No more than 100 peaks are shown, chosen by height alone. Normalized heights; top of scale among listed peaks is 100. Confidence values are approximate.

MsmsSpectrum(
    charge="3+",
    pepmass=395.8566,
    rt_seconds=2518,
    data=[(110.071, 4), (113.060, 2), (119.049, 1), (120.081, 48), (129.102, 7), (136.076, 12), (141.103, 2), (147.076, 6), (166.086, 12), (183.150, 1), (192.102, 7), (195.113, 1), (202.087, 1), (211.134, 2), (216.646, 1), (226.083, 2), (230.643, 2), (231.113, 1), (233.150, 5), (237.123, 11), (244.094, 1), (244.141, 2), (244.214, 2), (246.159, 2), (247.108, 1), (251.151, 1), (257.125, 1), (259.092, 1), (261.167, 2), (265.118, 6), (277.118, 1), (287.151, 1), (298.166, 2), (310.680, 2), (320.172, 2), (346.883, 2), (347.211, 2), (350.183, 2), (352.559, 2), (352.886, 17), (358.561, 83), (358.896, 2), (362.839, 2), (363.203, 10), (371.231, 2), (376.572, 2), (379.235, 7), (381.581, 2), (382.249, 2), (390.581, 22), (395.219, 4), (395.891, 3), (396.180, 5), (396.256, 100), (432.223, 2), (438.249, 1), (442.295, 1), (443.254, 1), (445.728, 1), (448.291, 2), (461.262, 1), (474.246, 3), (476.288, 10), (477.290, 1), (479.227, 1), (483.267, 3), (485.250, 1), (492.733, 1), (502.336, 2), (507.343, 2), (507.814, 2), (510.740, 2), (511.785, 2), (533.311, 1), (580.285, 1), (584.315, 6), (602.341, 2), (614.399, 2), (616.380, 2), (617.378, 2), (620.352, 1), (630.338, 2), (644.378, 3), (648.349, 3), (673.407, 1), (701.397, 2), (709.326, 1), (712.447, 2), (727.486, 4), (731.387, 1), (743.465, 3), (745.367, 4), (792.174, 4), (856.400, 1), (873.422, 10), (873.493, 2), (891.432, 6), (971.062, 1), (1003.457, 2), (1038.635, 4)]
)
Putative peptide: RSKFENEEF 0.99
Molecular formula: C52H76N14O18 | Calculated mass: 1184.5462 Da | Matched intensity: 19% | Bond coverage: 4 of 8 | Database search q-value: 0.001 | Protein match: Core-binding factor subunit beta (CBFB, Q13951) | Neutral mass: 1184.548 Da | Order not shown by the fragments: R1-S2, K3-E5, N6-E7
Fragment annotation:
120.081,immonium F
166.086,y(1)+
244.141,b(2)+
251.151,b(4)-H2O++
277.118,y(2)-H2O+
363.203,SKF internal
510.740,b(8)++
620.352,a(5)+
630.338,b(5)-H2O+
648.349,b(5)+
745.367,b(6)-NH3+
873.422,b(7)-H2O+
891.432,b(7)+
1003.457,b(8)-NH3+

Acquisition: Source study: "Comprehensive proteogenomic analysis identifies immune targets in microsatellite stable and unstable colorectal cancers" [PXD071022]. The material is from Homo sapiens. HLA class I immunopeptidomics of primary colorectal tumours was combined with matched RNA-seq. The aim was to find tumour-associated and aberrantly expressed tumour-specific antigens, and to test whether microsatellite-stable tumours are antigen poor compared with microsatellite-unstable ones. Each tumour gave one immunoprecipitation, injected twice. Conditions of this sample: material: primary tumor tissue (colon); clinical group: colorectal adenocarcinoma; extract: HLA class I peptides (W6/32 immunoprecipitation). Which protease was used? None; the peptides were measured undigested. The mass spectrometer used for acquisition was Orbitrap Ascend.